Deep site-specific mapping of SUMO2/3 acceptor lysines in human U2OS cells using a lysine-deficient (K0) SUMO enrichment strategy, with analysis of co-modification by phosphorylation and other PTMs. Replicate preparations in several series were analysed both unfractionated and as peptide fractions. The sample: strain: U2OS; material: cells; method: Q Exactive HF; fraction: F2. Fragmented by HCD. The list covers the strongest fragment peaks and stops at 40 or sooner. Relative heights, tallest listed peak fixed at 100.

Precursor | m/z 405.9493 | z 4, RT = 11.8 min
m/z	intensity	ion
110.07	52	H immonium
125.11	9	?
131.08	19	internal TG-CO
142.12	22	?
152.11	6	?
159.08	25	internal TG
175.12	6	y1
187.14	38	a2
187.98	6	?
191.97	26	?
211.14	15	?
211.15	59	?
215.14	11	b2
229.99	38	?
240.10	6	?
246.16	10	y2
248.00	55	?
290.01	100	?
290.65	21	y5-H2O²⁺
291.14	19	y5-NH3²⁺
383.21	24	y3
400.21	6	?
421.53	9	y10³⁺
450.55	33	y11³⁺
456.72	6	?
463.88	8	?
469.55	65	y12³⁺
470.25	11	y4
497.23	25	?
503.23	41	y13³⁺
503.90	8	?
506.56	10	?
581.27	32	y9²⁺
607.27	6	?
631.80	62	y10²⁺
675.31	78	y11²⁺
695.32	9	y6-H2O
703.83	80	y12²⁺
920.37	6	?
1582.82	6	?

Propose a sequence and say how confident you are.
LTGSTERYDQSHAR
Match probability: 99%